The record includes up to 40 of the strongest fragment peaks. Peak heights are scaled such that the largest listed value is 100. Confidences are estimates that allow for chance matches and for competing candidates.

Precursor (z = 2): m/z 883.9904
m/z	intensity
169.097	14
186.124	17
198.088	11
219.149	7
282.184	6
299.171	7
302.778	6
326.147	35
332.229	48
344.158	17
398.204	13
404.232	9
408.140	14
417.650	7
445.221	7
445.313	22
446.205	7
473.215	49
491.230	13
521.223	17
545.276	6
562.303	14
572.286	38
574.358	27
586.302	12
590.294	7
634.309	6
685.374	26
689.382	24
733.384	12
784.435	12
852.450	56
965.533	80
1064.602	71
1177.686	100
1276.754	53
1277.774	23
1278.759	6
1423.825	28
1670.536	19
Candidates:
  GTGGAFVLVLYDEIK(cam)K 50%
  GTGGAFVLVLYDEIKK(cam) 25%
  none of these 25%
Measured neutral mass: 1765.966 Da
Peak identities for the leading candidate: b3-H2O (198.09) | b5-H2O (326.15) | y2 (332.23) | b5 (344.16) | YDE internal (408.14) | y3 (445.31) | b6-H2O (473.22) | b6 (491.23) | LYDE internal (521.22) | a7 (562.30) | b7-H2O (572.29) | y4 (574.36) | b7 (590.29) | b8-H2O (685.37) | y5 (689.38) | b9-H2O (784.44) | y6 (852.45) | y7 (965.53) | y8 (1064.60) | y9 (1177.69) | y10 (1276.75) | y11 (1423.83)

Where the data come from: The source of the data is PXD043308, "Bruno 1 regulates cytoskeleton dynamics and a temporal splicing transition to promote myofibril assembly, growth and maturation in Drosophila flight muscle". Sample source (organism): Drosophila melanogaster. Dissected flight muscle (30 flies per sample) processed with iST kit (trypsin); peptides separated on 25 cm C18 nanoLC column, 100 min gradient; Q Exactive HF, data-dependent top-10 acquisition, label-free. Experimental condition: material: flight muscle. The enzyme used for digestion was trypsin. The instrument was Q Exactive HF, and the fragmentation method was HCD.